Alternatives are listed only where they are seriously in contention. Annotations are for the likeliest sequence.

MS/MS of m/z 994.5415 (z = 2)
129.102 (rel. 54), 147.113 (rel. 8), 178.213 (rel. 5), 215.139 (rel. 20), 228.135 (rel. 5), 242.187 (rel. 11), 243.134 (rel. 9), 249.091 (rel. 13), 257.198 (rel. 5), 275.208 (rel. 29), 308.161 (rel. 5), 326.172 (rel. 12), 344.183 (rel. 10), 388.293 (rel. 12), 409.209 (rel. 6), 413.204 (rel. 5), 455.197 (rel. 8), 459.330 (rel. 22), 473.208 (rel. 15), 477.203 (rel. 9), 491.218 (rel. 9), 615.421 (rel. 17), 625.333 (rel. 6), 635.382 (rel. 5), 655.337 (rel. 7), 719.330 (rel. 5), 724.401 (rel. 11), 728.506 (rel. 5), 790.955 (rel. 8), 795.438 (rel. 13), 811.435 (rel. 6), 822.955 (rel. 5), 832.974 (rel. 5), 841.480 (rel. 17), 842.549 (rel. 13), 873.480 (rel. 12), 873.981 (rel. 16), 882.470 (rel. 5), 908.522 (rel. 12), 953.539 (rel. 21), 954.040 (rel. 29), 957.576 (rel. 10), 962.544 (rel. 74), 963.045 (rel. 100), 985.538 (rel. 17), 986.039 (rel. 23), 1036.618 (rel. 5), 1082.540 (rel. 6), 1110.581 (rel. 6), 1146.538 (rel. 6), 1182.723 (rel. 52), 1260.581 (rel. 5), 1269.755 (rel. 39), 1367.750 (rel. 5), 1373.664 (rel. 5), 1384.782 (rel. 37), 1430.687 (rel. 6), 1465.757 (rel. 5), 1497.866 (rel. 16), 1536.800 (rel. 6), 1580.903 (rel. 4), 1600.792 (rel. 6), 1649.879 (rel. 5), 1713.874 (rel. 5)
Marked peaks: y1 +K 147.113; y2 +K 275.208; y3 +L 388.293; y4 +A 459.330; y6 +GV 615.421; y7 +I 728.506; y8 +N 842.549; y9 +D 957.576; y11 +PK 1182.723; y12 +S 1269.755; y12^2 635.382; y13 +D 1384.782; y14 +L 1497.866; y15^2 +M(+15.99) 822.955; y16^2 +T 873.480; b2 +EI 243.134; b3 +T 344.183; b4 +M(+15.99) 491.218; b6 +LD 719.330; b10 1146.538; b11 +N 1260.581; b12 +I 1373.664; b13 +G 1430.687; b15 +VA 1600.792; b16 +L 1713.874; y1-H2O 129.102; y2-H2O 257.198; y13-NH3 1367.750; y15-CH4SO 1580.903; y15-CH4SO^2 790.955; y16-CH4SO^2 841.480; b3-H2O 326.172; b4-H2O 473.208; b6-CH4SO 655.337; b10-CH4SO 1082.540; b14-CH4SO 1465.757; b15-CH4SO 1536.800; b16-CH4SO 1649.879; a2 215.139; precursor-CH4SO^2 962.544; precursor-H2O^2 985.538; precursor-NH3^2 986.039; internal NI 228.135; internal LK 242.187; internal TM(+15.99) 249.091; internal LDSP 413.204; internal TM(+15.99)LD 477.203; internal PKDNIG 625.333; y16^2+i 873.981; precursor-CH4SO^2+i 963.045
Ranking: {"EITM(+15.99)LDSPKDNIGVALKK": "99%"}
Elemental formula: C86H150N22O29S
Error: +1.2 ppm
Intensity explained: 86%
Measured neutral mass: 1987.068 Da
Order not fixed by the main ion series: E1-I2, P8-K9

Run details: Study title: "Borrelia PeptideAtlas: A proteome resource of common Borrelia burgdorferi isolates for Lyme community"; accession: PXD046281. The biological source of the sample is Borreliella burgdorferi. Sample details: run type: fraction series; strain: B31-5A4; extract: total proteome, high pH reversed-phase fractionation; fraction: fraction 6.